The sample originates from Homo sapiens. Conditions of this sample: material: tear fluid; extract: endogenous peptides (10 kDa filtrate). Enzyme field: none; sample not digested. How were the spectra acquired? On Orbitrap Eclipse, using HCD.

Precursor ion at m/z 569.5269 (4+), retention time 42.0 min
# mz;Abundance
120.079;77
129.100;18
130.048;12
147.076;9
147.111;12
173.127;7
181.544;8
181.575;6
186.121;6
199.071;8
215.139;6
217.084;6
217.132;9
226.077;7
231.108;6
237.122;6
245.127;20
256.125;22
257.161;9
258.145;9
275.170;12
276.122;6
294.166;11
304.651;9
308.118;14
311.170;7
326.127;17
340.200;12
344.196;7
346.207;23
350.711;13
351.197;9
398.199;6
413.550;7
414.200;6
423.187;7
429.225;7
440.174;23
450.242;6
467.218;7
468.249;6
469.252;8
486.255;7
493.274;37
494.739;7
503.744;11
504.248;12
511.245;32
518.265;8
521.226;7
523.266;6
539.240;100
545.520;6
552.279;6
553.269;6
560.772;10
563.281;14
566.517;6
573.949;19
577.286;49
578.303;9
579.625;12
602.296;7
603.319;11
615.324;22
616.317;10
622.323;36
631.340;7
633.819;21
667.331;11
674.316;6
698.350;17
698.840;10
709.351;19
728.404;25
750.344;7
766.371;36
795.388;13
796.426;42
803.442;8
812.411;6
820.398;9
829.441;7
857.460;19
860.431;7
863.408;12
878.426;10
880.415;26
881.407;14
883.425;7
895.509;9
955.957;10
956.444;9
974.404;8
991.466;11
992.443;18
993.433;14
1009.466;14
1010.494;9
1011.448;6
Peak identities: 147.111 = y1 | 275.170 = y2 | 346.207 = y3 | 493.274 = y4 | 622.323 = y5 | 709.351 = y6 | 766.371 = y7 | 880.415 = y8 | 1009.466 = y9 | 820.398 = y15^2 | 579.625 = y16^3 | 326.127 = b3 | 440.174 = b5 | 539.240 = b6 | 750.344 = b9 | 878.426 = b10 | 503.744 = b11^2 | 577.286 = b12^2 | 633.819 = b13^2 | 698.350 = b14^2 | 129.100 = y1-H2O | 257.161 = y2-H2O | 258.145 = y2-NH3 | 991.466 = y9-H2O | 992.443 = y9-NH3 | 553.269 = y10-NH3^2 | 308.118 = b3-H2O | 521.226 = b6-H2O | 860.431 = b10-H2O | 494.739 = b11-H2O^2 | 956.444 = b19-H2O^2 | 511.245 = a6 | 186.121 = int(GK) | 311.170 = int(GGVP) | 340.200 = int(PGGK) | 414.200 = int(IENG) | 504.248 = int(FIEN) | 615.324 = int(PGGKQF) | 120.079 = F immonium
Peptide: GMHGGVPGGKQFIENGSEFAQK
Assignment confidence: high
Next best: none found
Chemical formula: C99H151N29O31S | Calculated mass: 2274.0852 Da | Error: -2.9 ppm | Cleavages seen: 17 of 21 | Protein: Extracellular glycoprotein lacritin (LACRT, Q9GZZ8) | Observed mass: 2274.078 Da | Order not fixed by the main ion series: G1-H3